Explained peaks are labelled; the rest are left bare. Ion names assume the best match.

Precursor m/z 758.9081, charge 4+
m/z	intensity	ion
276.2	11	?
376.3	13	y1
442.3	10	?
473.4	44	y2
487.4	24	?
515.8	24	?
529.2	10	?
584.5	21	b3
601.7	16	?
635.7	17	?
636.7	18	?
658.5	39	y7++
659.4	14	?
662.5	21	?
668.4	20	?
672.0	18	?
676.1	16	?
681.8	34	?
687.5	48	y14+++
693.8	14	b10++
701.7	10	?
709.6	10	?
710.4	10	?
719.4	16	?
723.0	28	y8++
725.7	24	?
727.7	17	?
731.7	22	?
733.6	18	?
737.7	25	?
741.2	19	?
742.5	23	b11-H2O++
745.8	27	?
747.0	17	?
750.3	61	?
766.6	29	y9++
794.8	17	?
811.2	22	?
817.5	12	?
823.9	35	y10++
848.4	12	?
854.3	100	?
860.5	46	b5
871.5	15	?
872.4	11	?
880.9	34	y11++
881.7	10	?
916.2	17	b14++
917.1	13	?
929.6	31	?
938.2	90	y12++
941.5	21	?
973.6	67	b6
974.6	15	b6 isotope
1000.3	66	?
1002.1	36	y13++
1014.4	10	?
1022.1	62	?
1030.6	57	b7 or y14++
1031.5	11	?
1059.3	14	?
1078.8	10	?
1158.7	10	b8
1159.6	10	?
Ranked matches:
#1 [TMT6plex]-QLLM[Oxidation]ELGQNNDSEIEENK[TMT6plex]PK[TMT6plex] (confidence 99%)
Mods: a TMT 6/10/11-plex tag on the N-terminus, oxidation on M4, a TMT 6/10/11-plex tag on K18 and a TMT 6/10/11-plex tag on K20; Calculated monoisotopic mass: 3031.6105 Da; Intensity explained: 41%; Cleavages seen: 13 of 19; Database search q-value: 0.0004; From protein: Inositol hexakisphosphate and diphosphoinositol-pentakisphosphate kinase 2 (PPIP5K2, O43314); Protein positions: 439-458; Neutral mass: 3031.603 Da

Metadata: The sample was taken from Homo sapiens. Conditions of this sample: fraction: 5. Cleaved with trypsin. The peptide ions were fragmented by CID; the mass spectrometer was Orbitrap Fusion Lumos. The fragment scans are low resolution (about ±0.5 m/z).